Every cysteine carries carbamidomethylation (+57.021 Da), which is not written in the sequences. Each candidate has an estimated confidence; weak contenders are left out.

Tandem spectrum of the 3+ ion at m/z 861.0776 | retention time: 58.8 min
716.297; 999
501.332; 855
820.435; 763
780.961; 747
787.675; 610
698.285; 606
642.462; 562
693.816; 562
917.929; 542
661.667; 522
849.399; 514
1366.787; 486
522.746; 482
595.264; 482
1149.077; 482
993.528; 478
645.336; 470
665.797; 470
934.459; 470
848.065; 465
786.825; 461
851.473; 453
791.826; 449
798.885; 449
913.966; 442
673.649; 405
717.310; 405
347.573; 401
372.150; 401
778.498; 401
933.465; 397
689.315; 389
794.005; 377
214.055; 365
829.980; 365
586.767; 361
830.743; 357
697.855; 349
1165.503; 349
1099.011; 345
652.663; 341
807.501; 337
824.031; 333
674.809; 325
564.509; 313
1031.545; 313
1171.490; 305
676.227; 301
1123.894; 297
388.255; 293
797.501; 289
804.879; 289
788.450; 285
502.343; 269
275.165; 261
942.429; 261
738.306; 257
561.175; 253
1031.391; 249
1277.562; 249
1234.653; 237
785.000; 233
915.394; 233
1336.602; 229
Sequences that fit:
* EKEDDVPQFTSAGENFDK[Carbamyl]LLAGK (0.15)
* EKEDDVPQFTSAGENFDK[Carbamyl]LIAGK (0.15)
Precursor neutral mass: 2580.211 Da
Ion assignments (best match):
716.30  b6
501.33  y5
698.29  b6-H2O
693.82  b13-H2O++
595.26  b10++
665.80  b12-NH3++
372.15  internal-AGEN
933.47  y17++
586.77  b10-NH3++
1031.55  y9-NH3
1171.49  b10-H2O
388.26  y4
275.17  y3
1234.65  y11

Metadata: Peptides were generated by digestion with trypsin. Source instrument: timsTOF Pro.